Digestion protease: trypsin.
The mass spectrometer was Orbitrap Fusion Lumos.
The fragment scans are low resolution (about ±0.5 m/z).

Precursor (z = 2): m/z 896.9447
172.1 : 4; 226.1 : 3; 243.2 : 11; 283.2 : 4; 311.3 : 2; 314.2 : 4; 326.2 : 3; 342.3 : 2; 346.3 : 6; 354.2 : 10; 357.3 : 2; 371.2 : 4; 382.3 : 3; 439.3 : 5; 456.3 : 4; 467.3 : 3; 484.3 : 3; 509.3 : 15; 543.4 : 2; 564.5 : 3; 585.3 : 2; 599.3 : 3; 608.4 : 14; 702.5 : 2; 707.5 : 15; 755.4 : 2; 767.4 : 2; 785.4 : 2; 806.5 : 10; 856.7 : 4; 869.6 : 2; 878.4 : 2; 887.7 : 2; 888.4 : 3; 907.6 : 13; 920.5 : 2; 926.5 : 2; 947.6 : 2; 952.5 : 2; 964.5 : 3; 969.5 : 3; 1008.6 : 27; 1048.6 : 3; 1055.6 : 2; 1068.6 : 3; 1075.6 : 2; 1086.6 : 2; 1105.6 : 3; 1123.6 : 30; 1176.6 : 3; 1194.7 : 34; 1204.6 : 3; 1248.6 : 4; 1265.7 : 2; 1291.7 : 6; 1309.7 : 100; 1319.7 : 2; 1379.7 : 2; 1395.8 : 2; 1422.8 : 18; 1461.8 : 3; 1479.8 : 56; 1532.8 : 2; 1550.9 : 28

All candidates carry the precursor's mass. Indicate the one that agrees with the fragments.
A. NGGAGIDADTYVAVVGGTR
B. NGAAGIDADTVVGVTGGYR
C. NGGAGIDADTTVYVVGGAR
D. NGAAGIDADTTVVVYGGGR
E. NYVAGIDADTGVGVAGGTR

The answer is D.

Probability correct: 99%
Peak identities: y4+ 346.3, y5+ 509.3, y6+ 608.4, y7+ 707.5, y8+ 806.5, y9+ 907.6, y10+ 1008.6, y11+ 1123.6, y12+ 1194.7, y13+ 1309.7, y14+ 1422.8, y15+ 1479.8, y16+ 1550.9, b2+ 172.1, b3+ 243.2, b4+ 314.2, b5+ 371.2, b6+ 484.3, b7+ 599.3, b9+ 785.4, b12+ 1086.6, y11-H2O+ 1105.6, y12-H2O+ 1176.6, y13-H2O+ 1291.7, y15-H2O+ 1461.8, y16-H2O+ 1532.8, b3-NH3+ 226.1, b5-NH3+ 354.2, b6-NH3+ 467.3, b9-H2O+ 767.4, b11-H2O+ 969.5, b12-H2O+ 1068.6, a6+ 456.3